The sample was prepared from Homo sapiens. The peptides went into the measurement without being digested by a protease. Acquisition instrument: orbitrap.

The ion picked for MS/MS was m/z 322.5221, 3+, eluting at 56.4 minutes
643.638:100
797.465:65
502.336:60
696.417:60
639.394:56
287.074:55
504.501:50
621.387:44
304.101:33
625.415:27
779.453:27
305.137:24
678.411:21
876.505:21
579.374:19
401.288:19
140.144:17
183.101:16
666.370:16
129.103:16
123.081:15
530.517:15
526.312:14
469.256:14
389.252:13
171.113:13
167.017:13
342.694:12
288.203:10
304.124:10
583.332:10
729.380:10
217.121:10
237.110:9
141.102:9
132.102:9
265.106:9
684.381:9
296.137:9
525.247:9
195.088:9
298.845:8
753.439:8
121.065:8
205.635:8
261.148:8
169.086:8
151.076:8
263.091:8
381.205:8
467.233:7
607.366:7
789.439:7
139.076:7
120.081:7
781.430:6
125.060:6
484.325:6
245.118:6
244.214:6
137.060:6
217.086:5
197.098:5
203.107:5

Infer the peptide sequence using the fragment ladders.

The precursor has m/z 322.5221 and charge 3+, which gives a neutral mass of 964.544 Da.

Reading the y ions from the C-terminus, with water plus a proton (19.018) as the start:
y1 132.102: +113.084 = L/I
y2 288.203: +156.101 = R
y3 401.288: +113.085 = L/I
y4 502.336: +101.048 = T
y5 639.394: +137.058 = H
y6 696.417: +57.023 = G
y7 797.465: +101.048 = T
Whole peptide (MH+) minus the last y ion: 168.09 = a gap consistent with A + P

These steps get as far as <gap 168.09>TGHTLRL, leaving the gaps open. Mass does not tell L from I, so L stands for either.

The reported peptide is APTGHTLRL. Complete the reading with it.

AP weighs 168.090, for the gap of 168.09.
Peptide mass: 964.545 Da (calculated).

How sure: 0.99
Fragment matches: y7 at 797.465, y4 at 502.336, y6 at 696.417, y5 at 639.394, y5-H2O at 621.387, y7-H2O at 779.453, y6-H2O at 678.411, y8-H2O at 876.505, y3 at 401.288, y2 at 288.203, a2 at 141.102, y1 at 132.102, internal TGH at 296.137, y8^3 at 298.845, y4-H2O at 484.325